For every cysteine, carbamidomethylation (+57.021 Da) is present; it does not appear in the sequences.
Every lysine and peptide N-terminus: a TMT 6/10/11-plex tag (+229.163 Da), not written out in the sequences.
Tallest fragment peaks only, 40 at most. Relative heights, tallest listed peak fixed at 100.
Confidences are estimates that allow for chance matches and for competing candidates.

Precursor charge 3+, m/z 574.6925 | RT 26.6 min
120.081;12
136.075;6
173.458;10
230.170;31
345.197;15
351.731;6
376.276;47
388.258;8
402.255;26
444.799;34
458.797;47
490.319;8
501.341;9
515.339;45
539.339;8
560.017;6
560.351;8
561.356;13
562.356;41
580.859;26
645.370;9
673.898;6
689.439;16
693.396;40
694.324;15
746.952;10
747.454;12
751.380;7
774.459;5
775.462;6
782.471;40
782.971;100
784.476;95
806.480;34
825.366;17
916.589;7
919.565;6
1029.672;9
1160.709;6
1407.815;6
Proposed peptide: DKTIIMWK
Confidence: 99%
Close rivals: n/a
Modifications: only the fixed ones
Molecular formula: C72[13C]12H139N14[15N]3O18S
Monoisotopic mass: 1721.0518 Da
Precursor mass error: +2.2 ppm
Bond coverage: 7 of 7
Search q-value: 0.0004
Species: Homo sapiens
Measured neutral mass: 1721.056 Da
Order not shown by the fragments: none
Peak assignments: 230.170 -> tag ion, 345.197 -> b1, 351.731 -> b2^2, 376.276 -> y1, 402.255 -> b3^2, 458.797 -> b4^2, 515.339 -> b5^2, 562.356 -> y2, 580.859 -> b6^2, 673.898 -> b7^2, 689.439 -> y7^2, 693.396 -> y3, 806.480 -> y4, 916.589 -> b4, 919.565 -> y5, 1029.672 -> b5, 1160.709 -> b6

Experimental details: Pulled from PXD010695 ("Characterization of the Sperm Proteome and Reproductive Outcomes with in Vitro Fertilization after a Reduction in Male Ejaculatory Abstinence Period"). Organism of origin: Homo sapiens. Recorded for this sample: material: sperm from semen; clinical group: normal. The peptides result from digestion with trypsin. Instrument = Orbitrap Fusion; fragmentation = HCD.